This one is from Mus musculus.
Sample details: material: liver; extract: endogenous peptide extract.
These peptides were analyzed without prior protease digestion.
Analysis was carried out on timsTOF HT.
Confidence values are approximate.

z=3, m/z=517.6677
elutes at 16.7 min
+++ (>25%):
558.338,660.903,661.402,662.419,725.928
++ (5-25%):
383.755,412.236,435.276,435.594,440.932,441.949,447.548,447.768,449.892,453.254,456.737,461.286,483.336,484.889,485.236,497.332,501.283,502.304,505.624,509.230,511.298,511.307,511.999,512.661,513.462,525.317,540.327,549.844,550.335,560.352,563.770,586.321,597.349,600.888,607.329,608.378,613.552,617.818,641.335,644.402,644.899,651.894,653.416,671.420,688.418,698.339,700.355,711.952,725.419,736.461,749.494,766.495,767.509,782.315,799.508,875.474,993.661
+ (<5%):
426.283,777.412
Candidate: KVPKWLKLPASKR
Reliability: secure
Alternatives: none
PTMs: none | Chemical formula: C74H127N21O15 | Monoisotopic mass: 1549.9821 Da | Precursor error: -0.5 ppm | Share of listed intensity explained: 46% | Backbone bonds with an ion: 7 of 12 | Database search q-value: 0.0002 | Source protein: Tether containing UBX domain for GLUT4 (Aspscr1, Q8VBT9) | Residues: 538-550 | Species: Mus musculus | Neutral mass: 1549.981 Da
Peak labels:
412.236,internal PKW
441.949,y11^3
461.286,y4
497.332,b8^2
511.307,internal VPKW
511.999,precursor-17^3
525.317,internal PKWL
540.327,y5-18
549.844,y9^2
558.338,y5
653.416,y6-18
662.419,y11^2
671.420,y6
711.952,y12^2
766.495,internal PKWLKL
799.508,y7
993.661,b8